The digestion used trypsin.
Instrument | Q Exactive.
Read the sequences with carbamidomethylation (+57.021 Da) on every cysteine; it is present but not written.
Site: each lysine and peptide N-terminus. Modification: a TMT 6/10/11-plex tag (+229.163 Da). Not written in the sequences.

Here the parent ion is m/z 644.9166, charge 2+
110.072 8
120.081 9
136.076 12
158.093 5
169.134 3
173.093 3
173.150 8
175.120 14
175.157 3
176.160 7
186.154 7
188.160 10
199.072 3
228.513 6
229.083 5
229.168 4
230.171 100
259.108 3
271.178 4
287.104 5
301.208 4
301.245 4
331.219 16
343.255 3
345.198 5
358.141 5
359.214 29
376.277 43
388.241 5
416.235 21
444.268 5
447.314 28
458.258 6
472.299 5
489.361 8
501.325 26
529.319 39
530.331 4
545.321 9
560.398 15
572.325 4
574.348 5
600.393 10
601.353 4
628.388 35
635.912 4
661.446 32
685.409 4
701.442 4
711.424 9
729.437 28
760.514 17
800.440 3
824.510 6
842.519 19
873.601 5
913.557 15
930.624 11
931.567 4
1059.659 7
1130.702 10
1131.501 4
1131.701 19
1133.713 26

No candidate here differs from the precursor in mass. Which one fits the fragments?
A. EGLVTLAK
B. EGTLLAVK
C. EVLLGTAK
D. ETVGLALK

Answer A: EGLVTLAK. Matched b and y ion counts: 14 for A, 6 for B, 6 for C and 7 for D.

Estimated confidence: near certain, 99%
Interpreted peaks:
- y1, 376.277
- y2, 447.314
- y3, 560.398
- y4, 661.446
- y5, 760.514
- y6, 873.601
- y7, 930.624
- b1, 359.214
- b2, 416.235
- b3, 529.319
- b4, 628.388
- b5, 729.437
- b6, 842.519
- b7, 913.557
- b5-H2O, 711.424
- b6-H2O, 824.510
- a1, 331.219
- a2, 388.241
- a3, 501.325
- a4, 600.393
- a5, 701.442
- p-H2O 2+, 635.912
- intact tag, 230.171